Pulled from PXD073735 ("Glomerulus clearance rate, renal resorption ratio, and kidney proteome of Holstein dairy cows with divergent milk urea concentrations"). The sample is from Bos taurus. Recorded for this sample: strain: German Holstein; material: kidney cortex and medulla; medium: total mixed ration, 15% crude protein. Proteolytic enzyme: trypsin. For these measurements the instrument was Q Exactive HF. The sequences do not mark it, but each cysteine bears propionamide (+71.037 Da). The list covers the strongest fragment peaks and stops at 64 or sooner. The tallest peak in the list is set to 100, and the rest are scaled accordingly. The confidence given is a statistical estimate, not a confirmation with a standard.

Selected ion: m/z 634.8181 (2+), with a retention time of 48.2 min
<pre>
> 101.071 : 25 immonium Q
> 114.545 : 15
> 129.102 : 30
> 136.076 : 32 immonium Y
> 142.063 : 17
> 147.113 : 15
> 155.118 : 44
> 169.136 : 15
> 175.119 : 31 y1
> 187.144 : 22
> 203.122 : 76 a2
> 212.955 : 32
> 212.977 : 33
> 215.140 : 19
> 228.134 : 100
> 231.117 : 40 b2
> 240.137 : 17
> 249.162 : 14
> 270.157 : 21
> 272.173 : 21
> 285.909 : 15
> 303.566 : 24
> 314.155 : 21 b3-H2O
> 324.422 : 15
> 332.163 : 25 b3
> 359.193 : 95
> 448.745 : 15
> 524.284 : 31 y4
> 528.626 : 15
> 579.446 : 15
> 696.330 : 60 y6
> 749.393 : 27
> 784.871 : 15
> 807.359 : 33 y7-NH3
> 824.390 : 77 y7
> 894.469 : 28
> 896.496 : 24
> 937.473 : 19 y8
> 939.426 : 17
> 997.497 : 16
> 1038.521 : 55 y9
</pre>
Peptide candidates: {"VMTLQGDVSYR": "99%"}
Mods: none
Molecular formula: C54H89N15O18S
Monoisotopic mass: 1267.6231 Da
Precursor error: -1.1 ppm
Share of listed intensity explained: 42%
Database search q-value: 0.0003
Protein: Low-density lipoprotein receptor-related protein 2 (LRP2, F1N6H1)
Position in protein: 1844-1854
Taxon: Bos taurus
Measured neutral mass: 1267.622 Da